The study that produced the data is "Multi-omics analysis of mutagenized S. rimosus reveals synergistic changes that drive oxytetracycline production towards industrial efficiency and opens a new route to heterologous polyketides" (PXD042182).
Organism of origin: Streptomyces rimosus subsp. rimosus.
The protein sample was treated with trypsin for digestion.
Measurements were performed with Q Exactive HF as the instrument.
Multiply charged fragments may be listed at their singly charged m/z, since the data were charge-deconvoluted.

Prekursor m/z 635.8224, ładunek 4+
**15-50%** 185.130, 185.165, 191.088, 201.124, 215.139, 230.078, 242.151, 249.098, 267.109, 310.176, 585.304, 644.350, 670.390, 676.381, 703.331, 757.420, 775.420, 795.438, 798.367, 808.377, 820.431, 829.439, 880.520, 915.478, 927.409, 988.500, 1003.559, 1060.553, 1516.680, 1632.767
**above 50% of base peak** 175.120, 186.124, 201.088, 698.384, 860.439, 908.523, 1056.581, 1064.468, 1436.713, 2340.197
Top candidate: AELDRLPIVQNVQHESSDQAYK
Chance of being right: 99%
Next best: n/a
Modified residues: none; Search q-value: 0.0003; Protein match: Cell division protein FtsX (ftsX, A0ABY3Z7K0); Location: 89-110
What each peak is: y2 at 310.176 | y7 at 798.367 | y8 at 927.409 | y9 at 1064.468 | y12^2+ at 703.331 | y14 at 1632.767 | y20 at 2340.197 | b2 at 201.088 | b5 at 585.304 | b6 at 698.384 | b7 at 795.438 | b8 at 908.523 | b16^2+ at 915.478 | y13-NH3 at 1516.680 | y14-NH3^2+ at 808.377 | a6 at 670.390 | HE-H2O internal at 249.098 | HE internal at 267.109